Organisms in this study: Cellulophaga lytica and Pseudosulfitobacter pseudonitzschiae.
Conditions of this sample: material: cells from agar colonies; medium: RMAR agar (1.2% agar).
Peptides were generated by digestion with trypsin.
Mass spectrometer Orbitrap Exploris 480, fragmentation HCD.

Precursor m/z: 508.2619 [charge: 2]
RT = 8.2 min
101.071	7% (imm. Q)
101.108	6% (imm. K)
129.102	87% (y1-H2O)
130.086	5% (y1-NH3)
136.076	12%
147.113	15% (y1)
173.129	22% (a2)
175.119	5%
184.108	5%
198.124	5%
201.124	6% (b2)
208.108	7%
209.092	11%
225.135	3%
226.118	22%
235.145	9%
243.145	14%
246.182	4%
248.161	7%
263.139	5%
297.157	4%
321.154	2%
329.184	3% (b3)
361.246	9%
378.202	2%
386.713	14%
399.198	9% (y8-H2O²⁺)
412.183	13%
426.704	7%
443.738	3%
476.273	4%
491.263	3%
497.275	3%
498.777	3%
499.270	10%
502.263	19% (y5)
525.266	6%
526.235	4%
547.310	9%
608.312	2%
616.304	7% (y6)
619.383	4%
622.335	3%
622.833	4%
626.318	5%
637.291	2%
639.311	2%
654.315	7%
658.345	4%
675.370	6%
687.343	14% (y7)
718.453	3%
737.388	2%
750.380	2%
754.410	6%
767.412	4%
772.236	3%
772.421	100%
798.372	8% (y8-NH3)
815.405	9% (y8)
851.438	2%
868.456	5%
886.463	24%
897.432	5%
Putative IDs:
  SLQANPSNGK (confidence 99%)
Modifications: none; Formula: C41H70N14O16; Calculated monoisotopic mass: 1014.5094 Da; Backbone bonds with an ion: 5 of 9; Organism: Cellulophaga lytica; Neutral mass: 1014.509 Da; Order not fixed by the main ion series: S1-L2, P6-G9